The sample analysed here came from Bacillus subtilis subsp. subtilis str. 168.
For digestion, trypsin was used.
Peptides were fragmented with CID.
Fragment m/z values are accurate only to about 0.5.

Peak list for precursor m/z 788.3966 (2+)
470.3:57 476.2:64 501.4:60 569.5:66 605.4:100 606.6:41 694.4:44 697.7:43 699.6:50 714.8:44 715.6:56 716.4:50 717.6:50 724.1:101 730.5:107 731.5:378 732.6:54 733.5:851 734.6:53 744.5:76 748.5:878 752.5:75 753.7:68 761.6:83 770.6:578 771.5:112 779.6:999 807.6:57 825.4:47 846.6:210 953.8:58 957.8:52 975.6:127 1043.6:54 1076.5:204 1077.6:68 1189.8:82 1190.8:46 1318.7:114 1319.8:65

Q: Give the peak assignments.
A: y4 476.2; y5 605.4; y12++ 724.1; b6 730.5; y6 733.5; y6 M+1 734.6; p-H2O++ 779.6; y7 846.6; b8-H2O 953.8; y8 975.6; y9 1076.5; y9 M+1 1077.6; y10 1189.8; y10 M+1 1190.8; y11 1318.7; y11 M+1 1319.8

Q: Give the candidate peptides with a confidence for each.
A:
* EKELTELQENQSK [0.99]

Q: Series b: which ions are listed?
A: b6.